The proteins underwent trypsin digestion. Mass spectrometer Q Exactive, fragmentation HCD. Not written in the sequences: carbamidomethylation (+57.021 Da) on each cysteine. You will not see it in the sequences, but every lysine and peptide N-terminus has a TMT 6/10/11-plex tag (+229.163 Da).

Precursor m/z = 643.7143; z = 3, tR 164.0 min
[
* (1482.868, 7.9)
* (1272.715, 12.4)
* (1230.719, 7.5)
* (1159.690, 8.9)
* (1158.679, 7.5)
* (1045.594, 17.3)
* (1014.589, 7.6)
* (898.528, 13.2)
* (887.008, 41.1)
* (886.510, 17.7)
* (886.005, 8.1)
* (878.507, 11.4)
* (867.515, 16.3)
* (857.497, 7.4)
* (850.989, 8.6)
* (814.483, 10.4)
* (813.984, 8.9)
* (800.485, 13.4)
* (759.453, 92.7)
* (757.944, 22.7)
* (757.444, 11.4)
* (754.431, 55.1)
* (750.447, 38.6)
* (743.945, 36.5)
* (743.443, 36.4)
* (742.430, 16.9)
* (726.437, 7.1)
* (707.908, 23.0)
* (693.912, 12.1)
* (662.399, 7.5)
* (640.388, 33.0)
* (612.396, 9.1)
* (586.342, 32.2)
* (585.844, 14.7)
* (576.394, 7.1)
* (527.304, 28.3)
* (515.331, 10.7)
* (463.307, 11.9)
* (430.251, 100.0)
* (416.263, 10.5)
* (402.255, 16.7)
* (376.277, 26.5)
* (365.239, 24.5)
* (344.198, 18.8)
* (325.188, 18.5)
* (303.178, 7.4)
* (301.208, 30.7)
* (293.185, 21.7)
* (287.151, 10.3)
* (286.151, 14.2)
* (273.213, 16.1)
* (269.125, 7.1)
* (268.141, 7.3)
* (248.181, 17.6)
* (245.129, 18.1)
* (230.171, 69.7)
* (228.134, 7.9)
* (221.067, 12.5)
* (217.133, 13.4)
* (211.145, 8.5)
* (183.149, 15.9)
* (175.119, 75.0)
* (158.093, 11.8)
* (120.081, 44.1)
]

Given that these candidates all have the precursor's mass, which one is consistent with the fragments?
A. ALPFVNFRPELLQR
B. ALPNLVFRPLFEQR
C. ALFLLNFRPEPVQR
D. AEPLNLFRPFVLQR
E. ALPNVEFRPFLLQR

D, peptide AEPLNLFRPFVLQR.

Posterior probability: 0.99
Marked peaks:
ion	m/z
imm F	120.08
y1-NH3+	158.09
y1+	175.12
internal-PL-CO	183.15
internal-PL	211.15
internal-PF-CO	217.13
internal-LN	228.13
whole tag	230.17
internal-PF	245.13
a1+	273.21
y2-NH3+	286.15
b1+	301.21
y2+	303.18
internal-PLN	325.19
internal-PFV	344.20
a2+	402.26
y3+	416.26
b2+	430.25
y4+	515.33
b3+	527.30
b8++	585.84
a4+	612.40
b4+	640.39
y5+	662.40
b10++	707.91
a5+	726.44
y6-NH3+	742.43
y12++	750.45
b5+	754.43
b11++	757.44
y6+	759.45
b12++	813.98
b12++ 13C	814.48
b6+	867.52
y7-NH3+	898.53
b7+	1014.59
y8-NH3+	1045.59
y9-NH3+	1158.68
y9-NH3+ 13C	1159.69
y10-NH3+	1272.72
y12-NH3+	1482.87